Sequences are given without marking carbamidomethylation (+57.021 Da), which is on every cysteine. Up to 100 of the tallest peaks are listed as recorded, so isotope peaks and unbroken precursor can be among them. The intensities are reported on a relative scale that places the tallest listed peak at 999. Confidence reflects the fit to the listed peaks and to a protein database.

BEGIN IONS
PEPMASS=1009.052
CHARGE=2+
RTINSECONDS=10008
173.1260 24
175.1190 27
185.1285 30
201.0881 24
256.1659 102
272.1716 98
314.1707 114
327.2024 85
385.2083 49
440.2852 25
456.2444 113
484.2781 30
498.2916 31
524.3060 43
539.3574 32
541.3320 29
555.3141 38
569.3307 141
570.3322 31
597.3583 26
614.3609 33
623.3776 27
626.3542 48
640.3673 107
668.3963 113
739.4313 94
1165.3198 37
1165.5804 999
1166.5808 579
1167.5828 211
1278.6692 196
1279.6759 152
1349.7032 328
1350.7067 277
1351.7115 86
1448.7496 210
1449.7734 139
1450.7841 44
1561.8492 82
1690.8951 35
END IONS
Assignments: y_1 at 175.1190 | internal AL at 185.1285 | internal AE at 201.0881 | b_3 at 256.1659 | y_2 at 272.1716 | internal LAE at 314.1707 | b_4 at 327.2024 | internal ALAE at 385.2083 | b_5 at 456.2444 | a_6 at 541.3320 | b_6 at 569.3307 | b_6 iso1 at 570.3322 | y_5 at 614.3609 | b_7 at 668.3963 | b_8 at 739.4313 | y_9 at 1165.5804 | y_9 iso1 at 1166.5808 | y_9 iso2 at 1167.5828 | y_10 at 1278.6692 | y_10 iso1 at 1279.6759 | y_11 at 1349.7032 | y_11 iso1 at 1350.7067 | y_11 iso2 at 1351.7115 | y_13 at 1561.8492 | y_14 at 1690.8951
Interpretation: AALAELVALPCFFTLQPR, 0.99
Calculated monoisotopic mass: 2016.0867 Da
Matched intensity: 82%
Cleavages seen: 10 of 17
Species: Mus musculus
Neutral mass: 2016.089 Da
Order not fixed by the main ion series: A1-L3, P10-F13, T14-Q16

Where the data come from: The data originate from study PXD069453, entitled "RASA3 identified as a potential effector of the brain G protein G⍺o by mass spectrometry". Taxonomy: Mus musculus. Sample details: material: whole brain lysate immunoprecipitate; treatment: anti-Gαo IP, GTPγS; dose: 100 µM nucleotide; extract: gel plug in-gel tryptic digest. The proteins underwent trypsin digestion. Source instrument: Q Exactive Plus.